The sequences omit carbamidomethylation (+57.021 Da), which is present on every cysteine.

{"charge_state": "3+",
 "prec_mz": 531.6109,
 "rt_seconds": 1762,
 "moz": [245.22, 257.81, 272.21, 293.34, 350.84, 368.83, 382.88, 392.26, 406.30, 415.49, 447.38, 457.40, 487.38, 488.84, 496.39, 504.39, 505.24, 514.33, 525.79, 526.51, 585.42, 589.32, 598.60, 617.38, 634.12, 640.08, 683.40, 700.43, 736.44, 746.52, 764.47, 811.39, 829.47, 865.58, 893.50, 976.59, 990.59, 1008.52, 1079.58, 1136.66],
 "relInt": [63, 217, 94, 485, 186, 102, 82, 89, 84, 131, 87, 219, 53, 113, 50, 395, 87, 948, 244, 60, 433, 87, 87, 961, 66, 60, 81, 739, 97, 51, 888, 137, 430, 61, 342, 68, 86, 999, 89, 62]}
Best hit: ARFELFEDAGGKPR
Match confidence: 0.99
PTMs: none | Formula: C71H109N21O21 | Calculated mass: 1591.8107 Da | Precursor error: +0.1 ppm | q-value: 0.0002 | Precursor neutral mass: 1591.811 Da
Peak identities:
ion	m/z
b8	1008.52
b5	617.38
y5	514.33
b6	764.47
y7	700.43
y6^2	293.34
y6	585.42
y8	829.47
b4	504.39
b7	893.50
precursor-H2O^3	525.79
y4	457.40
y5^2	257.81
y7^2	350.84
y8^2	415.49
y9^2	488.84
a6	736.44
y2	272.21
b9	1079.58
b7^2	447.38
b4 iso1	505.24
b8-H2O	990.59
y8-H2O^2	406.30
b6^2	382.88
y12^2 or y7-NH3	683.40
y9	976.59
b10	1136.66
b4-NH3	487.38
b6-H2O	746.52

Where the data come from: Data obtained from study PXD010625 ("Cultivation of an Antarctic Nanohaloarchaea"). Proteins were subjected to digestion with trypsin. MS instrument: Orbitrap Fusion Lumos. Fragment tolerance: 0.5 m/z.